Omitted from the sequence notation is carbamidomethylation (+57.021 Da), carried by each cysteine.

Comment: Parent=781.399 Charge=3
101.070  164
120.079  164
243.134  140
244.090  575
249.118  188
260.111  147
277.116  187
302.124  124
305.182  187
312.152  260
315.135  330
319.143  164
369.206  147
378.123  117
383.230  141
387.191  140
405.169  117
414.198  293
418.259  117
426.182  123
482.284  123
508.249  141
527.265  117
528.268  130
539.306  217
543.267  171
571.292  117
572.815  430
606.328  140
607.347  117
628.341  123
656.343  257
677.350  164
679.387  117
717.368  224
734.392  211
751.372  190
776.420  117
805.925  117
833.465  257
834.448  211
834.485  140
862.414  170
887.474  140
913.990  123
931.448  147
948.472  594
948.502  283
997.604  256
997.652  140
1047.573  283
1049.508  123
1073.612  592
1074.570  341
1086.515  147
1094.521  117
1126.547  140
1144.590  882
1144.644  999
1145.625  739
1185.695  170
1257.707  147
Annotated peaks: 606.328 is y5, 734.392 is y6, 833.465 is y7, 948.502 is y8, 1047.573 is y9, 1144.590 is y10, 572.815 is y10(2+), 1257.707 is y11, 244.090 is b2, 315.135 is b3, 414.198 is b4, 717.368 is y6-NH3, 931.448 is y8-NH3, 319.143 is internal NGF, 101.070 is immonium Q, 120.079 is immonium F
Proposed peptides:
1. NEAVLEWDQLPVDVQNGFIR - 0.90
Modified residues: none | Theoretical neutral mass: 2341.1703 Da | Matched intensity: 33% | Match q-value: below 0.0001 | Protein: Interleukin-6 receptor subunit beta (IL6ST, P40189) | Protein positions: 533-552 | Organism: Homo sapiens | Observed mass: 2341.175 Da

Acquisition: This one is from Homo sapiens. Enzyme: trypsin. Data were collected on TripleTOF 5600.